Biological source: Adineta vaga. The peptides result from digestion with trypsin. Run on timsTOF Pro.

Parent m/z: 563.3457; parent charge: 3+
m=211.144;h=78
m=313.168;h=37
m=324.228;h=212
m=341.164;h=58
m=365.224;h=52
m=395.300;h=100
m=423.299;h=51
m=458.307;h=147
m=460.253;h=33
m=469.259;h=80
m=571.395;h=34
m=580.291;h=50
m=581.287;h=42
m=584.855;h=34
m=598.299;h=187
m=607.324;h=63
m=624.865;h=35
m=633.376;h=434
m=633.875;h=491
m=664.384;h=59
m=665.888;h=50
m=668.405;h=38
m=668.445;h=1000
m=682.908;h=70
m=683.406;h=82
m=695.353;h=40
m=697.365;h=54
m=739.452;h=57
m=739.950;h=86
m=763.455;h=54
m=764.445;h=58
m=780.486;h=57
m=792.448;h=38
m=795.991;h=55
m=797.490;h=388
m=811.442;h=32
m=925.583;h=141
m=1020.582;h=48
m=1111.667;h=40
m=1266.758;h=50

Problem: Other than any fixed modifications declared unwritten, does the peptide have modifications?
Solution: None to report.

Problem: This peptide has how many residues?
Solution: 15 residues in total.

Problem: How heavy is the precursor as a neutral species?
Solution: 1687.015 Da, the result of (m/z minus 1.00728) times 3.

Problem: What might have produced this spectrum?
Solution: PLLVPGWKEPIIIGR (99%)

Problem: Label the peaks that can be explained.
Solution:
668.445	y6
633.875	y11++ isotope
633.376	y11++
797.490	y7
324.228	b3
598.299	PGWKE internal
458.307	y4
925.583	y8
395.300	a4
739.950	y13++ isotope
683.406	y12++ isotope
469.259	PGWK internal
211.144	b2
682.908	y12++
341.164	PGW internal
739.452	y13++
795.991	y14++
763.455	b7
423.299	b4
1020.582	b9
1111.667	y9
695.353	PGWKEP internal
624.865	y11-NH3++
571.395	y5
584.855	y10++

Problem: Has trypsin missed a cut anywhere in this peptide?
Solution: Number missed: 1, directly after K8.

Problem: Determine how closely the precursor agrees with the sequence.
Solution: theoretical_mz=563.3468; error=-1.9 ppm.